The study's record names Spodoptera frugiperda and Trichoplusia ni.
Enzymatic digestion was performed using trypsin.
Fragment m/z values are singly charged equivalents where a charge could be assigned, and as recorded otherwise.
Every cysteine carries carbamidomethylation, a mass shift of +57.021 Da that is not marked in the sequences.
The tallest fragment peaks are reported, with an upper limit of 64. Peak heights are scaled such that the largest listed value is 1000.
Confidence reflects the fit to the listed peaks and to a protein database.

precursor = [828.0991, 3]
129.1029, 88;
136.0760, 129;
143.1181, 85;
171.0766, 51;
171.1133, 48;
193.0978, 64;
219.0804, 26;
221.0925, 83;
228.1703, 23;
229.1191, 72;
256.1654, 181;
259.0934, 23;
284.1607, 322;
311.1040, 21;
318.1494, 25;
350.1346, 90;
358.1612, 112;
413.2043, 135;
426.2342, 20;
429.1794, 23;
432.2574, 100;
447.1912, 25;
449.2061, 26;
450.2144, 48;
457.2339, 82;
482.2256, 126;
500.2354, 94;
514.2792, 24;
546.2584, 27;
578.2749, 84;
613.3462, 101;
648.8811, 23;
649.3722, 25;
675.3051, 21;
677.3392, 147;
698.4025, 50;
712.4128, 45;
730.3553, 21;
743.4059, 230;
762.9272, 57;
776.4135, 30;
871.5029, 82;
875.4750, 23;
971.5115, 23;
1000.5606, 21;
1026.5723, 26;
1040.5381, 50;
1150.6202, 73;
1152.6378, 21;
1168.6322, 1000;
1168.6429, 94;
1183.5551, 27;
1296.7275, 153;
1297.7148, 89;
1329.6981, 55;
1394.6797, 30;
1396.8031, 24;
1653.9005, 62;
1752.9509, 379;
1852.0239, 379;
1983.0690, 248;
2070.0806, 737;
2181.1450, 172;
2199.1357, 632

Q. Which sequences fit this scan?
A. [Acetyl]-AGLESMVVEEVKPAEKPVDREK
Probability: 0.99
Competing matches: none

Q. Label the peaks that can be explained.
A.
y10: 1168.63
y18: 2070.08
y19: 2199.14
y15: 1752.95
y16: 1852.02
b3: 284.16
y17: 1983.07
y6: 743.41
a3: 256.17
y19-H2O: 2181.15
y11: 1296.73
b4: 413.20
b5-H2O: 482.23
int(VEE): 358.16
y3: 432.26
b5: 500.24
y1-H2O: 129.10
int(GL-CO): 143.12
y7: 871.50
y10-H2O: 1150.62
int(VE): 229.12
y13++: 762.93
b2: 171.08
y12++: 698.40
int(GL): 171.11
b13-NH3: 1394.68
int(SM): 219.08
int(ESMV): 447.19
int(SMV): 318.15
int(EE): 259.09
int(VK): 228.17
int(KPAE): 426.23